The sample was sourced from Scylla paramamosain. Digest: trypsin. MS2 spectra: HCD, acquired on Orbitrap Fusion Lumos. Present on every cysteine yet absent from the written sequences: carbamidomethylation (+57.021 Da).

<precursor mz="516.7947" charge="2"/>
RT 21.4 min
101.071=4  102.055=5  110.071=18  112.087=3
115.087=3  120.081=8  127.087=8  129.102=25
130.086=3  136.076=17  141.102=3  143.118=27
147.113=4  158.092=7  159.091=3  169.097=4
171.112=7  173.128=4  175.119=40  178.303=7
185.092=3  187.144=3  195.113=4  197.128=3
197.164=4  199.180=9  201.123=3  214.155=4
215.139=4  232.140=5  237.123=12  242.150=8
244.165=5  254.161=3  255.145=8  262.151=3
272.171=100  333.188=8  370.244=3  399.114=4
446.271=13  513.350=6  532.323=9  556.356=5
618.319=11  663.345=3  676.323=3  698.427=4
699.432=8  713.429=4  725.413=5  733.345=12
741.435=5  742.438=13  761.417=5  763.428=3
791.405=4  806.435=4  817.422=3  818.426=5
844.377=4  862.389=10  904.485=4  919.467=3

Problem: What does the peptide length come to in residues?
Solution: Its length is 8 residues.

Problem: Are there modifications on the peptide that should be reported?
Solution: No, there is none to report.

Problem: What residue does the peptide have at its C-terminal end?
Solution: That is arginine (R).

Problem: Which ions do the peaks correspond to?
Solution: 175.119: y1 +R; 272.171: y2 +P; 663.345: y5 +LYD; 791.405: y6 +Q; 904.485: y7 +L; 370.244: b3 +KLQ; 761.417: b6 +LYD; 158.092: y1-NH3; 254.161: y2-H2O; 255.145: y2-NH3; 101.071: imm Q; 112.087: imm R-NH3; 136.076: imm Y

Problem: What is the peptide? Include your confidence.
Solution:
1. KLQLYDPR (0.98)

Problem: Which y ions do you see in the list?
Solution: y1, y2, y5, y6 and y7.